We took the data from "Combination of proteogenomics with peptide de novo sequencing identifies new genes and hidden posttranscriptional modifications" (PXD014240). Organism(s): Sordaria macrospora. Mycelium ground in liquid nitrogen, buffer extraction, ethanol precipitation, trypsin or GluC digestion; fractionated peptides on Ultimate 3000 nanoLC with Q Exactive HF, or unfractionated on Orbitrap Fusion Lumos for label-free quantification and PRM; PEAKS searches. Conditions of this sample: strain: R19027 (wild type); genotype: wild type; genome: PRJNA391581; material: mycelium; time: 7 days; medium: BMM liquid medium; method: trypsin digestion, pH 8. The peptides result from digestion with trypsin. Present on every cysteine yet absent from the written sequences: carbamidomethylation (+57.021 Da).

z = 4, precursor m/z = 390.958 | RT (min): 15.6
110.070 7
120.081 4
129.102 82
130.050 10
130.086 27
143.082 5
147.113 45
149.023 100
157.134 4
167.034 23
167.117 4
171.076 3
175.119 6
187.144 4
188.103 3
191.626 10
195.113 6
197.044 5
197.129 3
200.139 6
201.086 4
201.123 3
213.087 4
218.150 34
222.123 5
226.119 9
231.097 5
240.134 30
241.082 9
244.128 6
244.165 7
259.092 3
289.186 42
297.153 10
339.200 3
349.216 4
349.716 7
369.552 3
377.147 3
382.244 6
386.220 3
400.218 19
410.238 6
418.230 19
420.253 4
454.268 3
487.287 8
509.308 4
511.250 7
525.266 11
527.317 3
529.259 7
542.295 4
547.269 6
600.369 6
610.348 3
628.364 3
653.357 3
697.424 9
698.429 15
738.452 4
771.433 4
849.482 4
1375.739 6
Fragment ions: y1 = 147.113, y2 = 218.150, y3 = 289.186, y4 = 418.230, y5 = 547.269, y1-H2O = 129.102, y1-NH3 = 130.086, y2-H2O = 200.139, y2-NH3 = 201.123, y4-H2O = 400.218, y5-H2O = 529.259, b2-H2O = 240.134, b3-H2O = 297.153, b4-H2O = 410.238, b5-H2O = 525.266, b6-H2O = 653.357
Top hit: EKGLDKLTEEEAAK
Confidence: fairly confident, 90%
Chemical formula: C66H113N17O26
Calculated mass: 1559.8043 Da
Explained intensity: 49%
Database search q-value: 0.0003
Source protein: Nucleoprotein TPR/MLP1 domain-containing protein (SMACR_00642, A0A8S8ZY40)
Location: 514-527
Protein's organism: Sordaria macrospora